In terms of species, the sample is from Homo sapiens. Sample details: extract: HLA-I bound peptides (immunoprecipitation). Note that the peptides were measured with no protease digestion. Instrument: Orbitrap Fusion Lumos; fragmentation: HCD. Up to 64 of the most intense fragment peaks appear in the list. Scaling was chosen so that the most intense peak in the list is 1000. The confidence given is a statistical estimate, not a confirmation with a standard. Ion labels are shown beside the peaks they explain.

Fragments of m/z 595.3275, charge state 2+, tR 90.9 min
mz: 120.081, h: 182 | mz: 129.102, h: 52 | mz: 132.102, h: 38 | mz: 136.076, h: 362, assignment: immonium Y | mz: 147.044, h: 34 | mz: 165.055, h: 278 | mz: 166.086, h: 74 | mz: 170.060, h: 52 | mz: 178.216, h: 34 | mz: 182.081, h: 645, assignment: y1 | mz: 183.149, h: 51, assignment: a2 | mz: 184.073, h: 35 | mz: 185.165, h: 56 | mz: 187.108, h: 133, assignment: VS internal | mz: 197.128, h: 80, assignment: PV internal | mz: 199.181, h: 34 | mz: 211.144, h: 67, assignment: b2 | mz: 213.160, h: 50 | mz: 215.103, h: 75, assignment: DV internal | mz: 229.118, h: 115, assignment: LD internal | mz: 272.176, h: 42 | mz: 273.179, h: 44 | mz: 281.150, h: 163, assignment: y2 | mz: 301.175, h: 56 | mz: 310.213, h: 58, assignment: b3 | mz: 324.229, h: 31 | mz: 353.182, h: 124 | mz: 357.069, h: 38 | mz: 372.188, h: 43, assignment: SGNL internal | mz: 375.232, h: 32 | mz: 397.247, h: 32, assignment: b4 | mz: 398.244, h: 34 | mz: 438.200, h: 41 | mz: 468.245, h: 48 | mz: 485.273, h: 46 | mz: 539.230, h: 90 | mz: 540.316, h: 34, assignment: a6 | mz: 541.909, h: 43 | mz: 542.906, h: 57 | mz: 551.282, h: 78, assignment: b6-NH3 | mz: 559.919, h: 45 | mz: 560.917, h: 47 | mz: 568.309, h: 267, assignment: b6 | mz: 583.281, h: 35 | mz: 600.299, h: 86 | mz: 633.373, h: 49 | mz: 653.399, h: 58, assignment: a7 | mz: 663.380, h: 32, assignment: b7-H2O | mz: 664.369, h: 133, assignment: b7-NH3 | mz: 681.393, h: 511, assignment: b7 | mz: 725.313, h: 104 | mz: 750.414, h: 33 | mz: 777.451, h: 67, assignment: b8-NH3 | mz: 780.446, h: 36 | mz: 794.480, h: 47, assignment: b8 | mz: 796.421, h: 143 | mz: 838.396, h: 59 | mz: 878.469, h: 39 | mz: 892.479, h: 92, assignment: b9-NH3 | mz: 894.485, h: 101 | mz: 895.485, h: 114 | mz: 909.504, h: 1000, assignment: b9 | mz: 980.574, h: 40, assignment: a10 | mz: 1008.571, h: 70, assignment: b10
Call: LPVSGNLLDVY (confidence 99%)
PTMs: none; Calculated mass: 1188.6390 Da; Precursor error: +1.2 ppm; Share of listed intensity explained: 63%; Bonds covered: 8 of 10; Protein match: Transcription factor E3 (TFE3, P19532); Protein positions: 296-306; Neutral mass: 1188.640 Da